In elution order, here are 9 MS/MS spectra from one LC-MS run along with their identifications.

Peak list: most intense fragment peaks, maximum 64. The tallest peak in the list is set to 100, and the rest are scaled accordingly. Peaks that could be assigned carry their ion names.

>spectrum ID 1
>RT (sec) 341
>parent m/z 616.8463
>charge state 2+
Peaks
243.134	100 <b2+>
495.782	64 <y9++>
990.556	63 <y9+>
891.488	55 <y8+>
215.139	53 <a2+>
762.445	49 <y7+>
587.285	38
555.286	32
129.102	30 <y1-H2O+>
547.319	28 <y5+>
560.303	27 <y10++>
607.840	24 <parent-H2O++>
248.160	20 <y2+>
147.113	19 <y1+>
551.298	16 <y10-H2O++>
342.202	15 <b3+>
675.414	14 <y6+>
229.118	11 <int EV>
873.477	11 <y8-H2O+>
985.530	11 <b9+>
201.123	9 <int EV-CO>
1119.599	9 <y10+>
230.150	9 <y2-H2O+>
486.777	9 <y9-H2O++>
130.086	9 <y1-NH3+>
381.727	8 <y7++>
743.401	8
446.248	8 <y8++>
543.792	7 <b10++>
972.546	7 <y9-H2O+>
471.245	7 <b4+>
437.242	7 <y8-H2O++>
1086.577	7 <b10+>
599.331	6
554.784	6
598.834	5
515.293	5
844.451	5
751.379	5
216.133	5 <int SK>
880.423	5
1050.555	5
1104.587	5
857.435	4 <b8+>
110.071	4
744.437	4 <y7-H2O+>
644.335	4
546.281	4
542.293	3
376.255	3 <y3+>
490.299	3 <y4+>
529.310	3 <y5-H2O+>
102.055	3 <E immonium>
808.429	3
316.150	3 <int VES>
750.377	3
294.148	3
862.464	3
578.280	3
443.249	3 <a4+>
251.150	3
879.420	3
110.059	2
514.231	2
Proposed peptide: LEVESKGNKTK [firm]
Cleavages seen: 10 of 10 | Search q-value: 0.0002 | Neutral mass: 1231.678 Da

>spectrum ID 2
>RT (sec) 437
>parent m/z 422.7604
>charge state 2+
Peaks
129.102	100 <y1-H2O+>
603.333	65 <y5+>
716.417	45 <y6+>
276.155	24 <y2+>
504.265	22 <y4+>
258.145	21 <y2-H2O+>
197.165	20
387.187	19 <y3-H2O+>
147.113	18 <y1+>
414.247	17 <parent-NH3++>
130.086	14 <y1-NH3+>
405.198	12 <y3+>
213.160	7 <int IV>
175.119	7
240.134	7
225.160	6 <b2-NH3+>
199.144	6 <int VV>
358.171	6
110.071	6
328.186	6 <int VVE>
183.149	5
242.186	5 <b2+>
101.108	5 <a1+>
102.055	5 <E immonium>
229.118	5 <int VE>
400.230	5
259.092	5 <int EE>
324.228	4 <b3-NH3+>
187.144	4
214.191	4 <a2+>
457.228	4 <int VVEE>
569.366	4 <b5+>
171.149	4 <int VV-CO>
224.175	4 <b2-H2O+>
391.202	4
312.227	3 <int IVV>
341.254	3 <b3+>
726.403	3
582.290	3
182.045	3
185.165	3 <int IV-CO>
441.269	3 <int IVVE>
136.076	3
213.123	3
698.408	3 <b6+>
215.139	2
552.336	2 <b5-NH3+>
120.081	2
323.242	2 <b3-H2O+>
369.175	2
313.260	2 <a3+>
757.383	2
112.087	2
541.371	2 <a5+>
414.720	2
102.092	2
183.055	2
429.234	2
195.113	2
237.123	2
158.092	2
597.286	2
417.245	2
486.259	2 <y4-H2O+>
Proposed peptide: KIVVEEK [good]
Cleavages seen: 6 of 6 | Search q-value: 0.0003 | Neutral mass: 843.506 Da

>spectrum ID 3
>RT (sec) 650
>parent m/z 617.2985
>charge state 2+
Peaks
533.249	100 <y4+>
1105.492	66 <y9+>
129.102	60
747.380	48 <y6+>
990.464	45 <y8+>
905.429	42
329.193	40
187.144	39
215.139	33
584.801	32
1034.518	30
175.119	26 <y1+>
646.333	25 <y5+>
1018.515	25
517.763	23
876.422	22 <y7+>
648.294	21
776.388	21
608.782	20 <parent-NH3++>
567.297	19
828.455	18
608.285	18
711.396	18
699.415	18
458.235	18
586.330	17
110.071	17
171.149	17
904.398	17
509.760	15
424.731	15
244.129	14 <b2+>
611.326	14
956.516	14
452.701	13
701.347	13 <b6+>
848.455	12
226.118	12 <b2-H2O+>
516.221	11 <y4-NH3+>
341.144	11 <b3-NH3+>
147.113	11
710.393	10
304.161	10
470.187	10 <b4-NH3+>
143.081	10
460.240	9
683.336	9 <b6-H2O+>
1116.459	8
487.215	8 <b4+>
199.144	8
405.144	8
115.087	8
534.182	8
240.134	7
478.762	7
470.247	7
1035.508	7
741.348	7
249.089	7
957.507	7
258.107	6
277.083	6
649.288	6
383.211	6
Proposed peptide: KDNETIPC(+57.02)TR [firm]
Cleavages seen: 7 of 9 | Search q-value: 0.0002 | Neutral mass: 1232.582 Da

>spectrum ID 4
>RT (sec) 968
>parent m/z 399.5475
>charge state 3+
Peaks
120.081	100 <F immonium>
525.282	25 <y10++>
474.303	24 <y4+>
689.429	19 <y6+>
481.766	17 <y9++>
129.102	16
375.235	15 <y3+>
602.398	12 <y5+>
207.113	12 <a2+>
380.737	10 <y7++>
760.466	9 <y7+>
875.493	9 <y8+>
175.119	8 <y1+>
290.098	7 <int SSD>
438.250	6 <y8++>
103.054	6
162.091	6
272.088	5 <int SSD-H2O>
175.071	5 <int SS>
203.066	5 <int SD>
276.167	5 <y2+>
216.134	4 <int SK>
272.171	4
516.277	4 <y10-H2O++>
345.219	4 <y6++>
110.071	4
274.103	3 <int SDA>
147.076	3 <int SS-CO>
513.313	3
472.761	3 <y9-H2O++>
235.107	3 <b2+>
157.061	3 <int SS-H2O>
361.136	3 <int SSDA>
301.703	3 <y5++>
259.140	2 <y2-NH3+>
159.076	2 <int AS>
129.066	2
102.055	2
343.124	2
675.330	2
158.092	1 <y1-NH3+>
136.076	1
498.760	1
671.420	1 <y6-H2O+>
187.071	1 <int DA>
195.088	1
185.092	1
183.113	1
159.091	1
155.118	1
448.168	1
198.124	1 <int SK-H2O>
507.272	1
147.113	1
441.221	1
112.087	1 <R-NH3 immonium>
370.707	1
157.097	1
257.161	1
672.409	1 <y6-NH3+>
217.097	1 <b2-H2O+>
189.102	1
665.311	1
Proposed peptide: FSSDASKVVTR [firm]
Cleavages seen: 10 of 10 | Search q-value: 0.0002 | Neutral mass: 1195.621 Da

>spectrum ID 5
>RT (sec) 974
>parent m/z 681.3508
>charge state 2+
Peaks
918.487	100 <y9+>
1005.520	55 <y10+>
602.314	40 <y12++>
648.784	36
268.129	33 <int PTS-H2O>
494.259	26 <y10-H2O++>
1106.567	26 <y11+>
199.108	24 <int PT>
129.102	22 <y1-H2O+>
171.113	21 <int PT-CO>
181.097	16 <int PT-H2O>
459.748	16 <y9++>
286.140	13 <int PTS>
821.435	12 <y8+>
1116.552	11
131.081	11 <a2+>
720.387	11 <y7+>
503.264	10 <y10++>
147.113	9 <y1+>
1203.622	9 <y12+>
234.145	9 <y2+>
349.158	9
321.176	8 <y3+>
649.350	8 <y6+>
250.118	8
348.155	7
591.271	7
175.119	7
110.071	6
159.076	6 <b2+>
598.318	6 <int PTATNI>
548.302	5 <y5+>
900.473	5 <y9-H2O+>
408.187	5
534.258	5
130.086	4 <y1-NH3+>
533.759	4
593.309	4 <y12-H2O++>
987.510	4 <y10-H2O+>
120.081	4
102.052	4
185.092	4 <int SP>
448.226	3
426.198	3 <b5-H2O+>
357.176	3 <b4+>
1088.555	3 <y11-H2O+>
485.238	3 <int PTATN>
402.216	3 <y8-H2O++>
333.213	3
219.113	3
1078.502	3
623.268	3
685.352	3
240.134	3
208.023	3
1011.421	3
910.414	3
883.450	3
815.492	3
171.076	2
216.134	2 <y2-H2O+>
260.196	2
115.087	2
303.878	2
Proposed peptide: SAPTSPTATNISSK [firm]
Cleavages seen: 11 of 13 | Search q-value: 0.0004 | Neutral mass: 1360.687 Da

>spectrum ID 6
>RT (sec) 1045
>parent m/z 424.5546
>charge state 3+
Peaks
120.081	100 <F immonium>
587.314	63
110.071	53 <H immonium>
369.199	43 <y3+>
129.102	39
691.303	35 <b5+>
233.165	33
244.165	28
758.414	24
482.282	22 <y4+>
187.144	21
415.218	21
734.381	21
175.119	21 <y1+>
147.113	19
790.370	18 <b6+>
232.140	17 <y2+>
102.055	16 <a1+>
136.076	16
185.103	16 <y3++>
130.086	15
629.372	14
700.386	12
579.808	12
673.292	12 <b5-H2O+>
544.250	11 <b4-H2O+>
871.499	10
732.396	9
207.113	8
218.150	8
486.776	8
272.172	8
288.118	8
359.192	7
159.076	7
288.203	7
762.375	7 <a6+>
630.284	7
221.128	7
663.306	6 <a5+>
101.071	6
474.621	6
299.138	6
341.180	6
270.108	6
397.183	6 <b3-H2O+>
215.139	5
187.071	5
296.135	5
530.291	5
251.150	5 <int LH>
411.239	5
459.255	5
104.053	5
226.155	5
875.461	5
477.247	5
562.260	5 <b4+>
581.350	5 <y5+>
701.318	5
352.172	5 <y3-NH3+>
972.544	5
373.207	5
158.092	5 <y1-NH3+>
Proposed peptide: EERFEVLHGR [firm]
Cleavages seen: 6 of 9 | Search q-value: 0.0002 | Neutral mass: 1270.642 Da

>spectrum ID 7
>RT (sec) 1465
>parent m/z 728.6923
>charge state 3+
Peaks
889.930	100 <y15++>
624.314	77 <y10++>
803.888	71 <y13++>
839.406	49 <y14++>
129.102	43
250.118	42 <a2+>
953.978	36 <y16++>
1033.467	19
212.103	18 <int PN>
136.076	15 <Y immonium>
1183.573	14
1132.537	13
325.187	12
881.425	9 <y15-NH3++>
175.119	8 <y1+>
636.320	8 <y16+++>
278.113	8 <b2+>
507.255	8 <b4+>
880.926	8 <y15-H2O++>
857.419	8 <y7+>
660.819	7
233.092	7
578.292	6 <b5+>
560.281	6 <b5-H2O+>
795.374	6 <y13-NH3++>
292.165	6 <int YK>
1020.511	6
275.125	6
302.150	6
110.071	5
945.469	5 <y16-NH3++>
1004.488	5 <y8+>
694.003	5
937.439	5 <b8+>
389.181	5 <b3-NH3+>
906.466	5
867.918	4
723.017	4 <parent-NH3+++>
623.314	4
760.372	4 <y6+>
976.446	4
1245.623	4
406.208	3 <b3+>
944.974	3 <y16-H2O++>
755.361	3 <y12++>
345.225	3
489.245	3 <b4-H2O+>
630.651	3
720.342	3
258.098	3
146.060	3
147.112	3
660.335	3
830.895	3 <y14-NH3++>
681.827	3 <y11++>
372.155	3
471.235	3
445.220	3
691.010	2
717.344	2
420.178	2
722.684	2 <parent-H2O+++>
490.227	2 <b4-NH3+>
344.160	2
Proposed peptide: NYKTAPFDSRFPNQNQTR [firm]
Cleavages seen: 11 of 17 | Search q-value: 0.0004 | Neutral mass: 2183.055 Da

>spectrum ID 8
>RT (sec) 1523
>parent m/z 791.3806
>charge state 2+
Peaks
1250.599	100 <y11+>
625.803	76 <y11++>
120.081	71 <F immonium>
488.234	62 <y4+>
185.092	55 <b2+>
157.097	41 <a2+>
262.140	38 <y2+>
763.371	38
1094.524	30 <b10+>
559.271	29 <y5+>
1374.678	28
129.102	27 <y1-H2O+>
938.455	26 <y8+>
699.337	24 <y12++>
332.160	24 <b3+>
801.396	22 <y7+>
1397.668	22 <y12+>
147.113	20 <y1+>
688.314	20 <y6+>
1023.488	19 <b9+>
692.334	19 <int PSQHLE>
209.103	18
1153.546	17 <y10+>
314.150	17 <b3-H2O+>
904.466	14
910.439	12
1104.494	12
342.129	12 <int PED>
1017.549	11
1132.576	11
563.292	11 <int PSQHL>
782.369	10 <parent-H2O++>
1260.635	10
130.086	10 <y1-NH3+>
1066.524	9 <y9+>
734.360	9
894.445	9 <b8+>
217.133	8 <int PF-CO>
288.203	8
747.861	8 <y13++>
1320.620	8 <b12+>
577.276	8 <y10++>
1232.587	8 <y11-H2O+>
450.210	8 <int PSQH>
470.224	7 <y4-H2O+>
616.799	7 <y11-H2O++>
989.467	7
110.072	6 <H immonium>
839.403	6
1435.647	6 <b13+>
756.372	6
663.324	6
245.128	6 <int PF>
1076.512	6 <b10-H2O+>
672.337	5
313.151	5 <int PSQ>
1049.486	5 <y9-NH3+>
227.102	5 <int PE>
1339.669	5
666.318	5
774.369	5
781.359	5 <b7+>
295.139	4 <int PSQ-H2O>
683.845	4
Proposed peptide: SPFPSQHLEAPEDK [firm]
Cleavages seen: 12 of 13 | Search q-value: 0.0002 | Neutral mass: 1580.747 Da

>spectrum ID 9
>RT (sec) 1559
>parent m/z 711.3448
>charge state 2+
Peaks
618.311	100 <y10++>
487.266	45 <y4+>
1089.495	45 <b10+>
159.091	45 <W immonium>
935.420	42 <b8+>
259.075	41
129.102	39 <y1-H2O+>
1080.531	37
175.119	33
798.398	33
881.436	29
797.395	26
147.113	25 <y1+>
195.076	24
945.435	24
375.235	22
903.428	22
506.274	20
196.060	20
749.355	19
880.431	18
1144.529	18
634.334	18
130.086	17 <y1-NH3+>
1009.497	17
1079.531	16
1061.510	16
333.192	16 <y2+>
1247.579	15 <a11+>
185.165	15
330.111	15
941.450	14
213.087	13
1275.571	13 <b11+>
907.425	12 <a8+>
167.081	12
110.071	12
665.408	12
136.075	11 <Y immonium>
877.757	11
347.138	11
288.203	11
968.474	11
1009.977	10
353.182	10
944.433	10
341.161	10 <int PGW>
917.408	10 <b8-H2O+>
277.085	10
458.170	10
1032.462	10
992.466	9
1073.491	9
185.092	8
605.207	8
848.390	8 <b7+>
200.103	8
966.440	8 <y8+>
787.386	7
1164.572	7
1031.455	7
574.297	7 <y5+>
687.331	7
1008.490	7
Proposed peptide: ADLRDNYSPGWK [firm]
Cleavages seen: 6 of 11 | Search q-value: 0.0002 | Neutral mass: 1420.675 Da

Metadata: Origin (species): Homo sapiens. The sample: material: right atrium biopsy; clinical group: mitral valve regurgitation; fraction: 9. The sample was digested using trypsin. Recorded with HCD fragmentation (instrument: Q Exactive).